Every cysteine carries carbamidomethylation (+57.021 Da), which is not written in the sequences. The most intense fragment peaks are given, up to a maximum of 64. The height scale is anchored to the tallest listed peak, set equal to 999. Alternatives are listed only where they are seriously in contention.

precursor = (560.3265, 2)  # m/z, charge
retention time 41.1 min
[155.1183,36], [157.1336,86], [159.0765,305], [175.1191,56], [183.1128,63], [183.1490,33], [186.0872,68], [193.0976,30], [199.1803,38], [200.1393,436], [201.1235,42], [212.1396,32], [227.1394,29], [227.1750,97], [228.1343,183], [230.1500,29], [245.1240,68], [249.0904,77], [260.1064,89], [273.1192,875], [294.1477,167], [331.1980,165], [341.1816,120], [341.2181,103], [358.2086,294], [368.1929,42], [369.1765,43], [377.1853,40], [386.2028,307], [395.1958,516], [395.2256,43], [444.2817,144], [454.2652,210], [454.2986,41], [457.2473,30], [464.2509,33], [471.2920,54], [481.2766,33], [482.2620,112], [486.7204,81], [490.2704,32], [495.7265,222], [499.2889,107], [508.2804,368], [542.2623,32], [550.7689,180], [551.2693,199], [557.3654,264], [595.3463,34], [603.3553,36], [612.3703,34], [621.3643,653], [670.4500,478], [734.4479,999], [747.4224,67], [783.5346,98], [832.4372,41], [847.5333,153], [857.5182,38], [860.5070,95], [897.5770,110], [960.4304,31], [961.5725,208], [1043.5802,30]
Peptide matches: {"SANILLITM[Oxidation]K": 0.99}
Elemental formula: C49H90N12O15S | Calculated monoisotopic mass: 1118.6369 Da | Mass error: +1.4 ppm | Matched intensity: 80% | Bonds covered: 7 of 9 | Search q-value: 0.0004
Fragment ions: b2 159.0765; int. AN 186.0872; int. IL-CO 199.1803; int. NI-CO 200.1393; int. IL 227.1750; int. NI 228.1343; y2-CH4SO 230.1500; a3 245.1240; int. TM[Oxidation] 249.0904; b3 273.1192; y2 294.1477; y3-CH4SO 331.1980; int. NIL 341.2181; a4 358.2086; b4-H2O 368.1929; b4-NH3 369.1765; y3-H2O 377.1853; b4 386.2028; y3 395.1958; y4-CH4SO 444.2817; int. NILL 454.2986; a5 471.2920; b5-H2O 481.2766; b5-NH3 482.2620; y4-H2O 490.2704; b5 499.2889; y4 508.2804; y5-CH4SO 557.3654; b6-NH3 595.3463; y5-H2O 603.3553; b6 612.3703; y5 621.3643; y6-CH4SO 670.4500; y6 734.4479; y7-CH4SO 783.5346; y7 847.5333; y8-CH4SO 897.5770; y8 961.5725

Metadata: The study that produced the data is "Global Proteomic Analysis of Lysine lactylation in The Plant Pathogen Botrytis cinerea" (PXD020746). Experimental condition: organism: Botrytis cinerea; strain: B05.10; material: mycelium; genotype: wild type; medium: YEPD; extract: anti-lactyllysine enriched tryptic peptides. Proteolysis was carried out with trypsin. How were the spectra acquired? On Q Exactive HF, using HCD.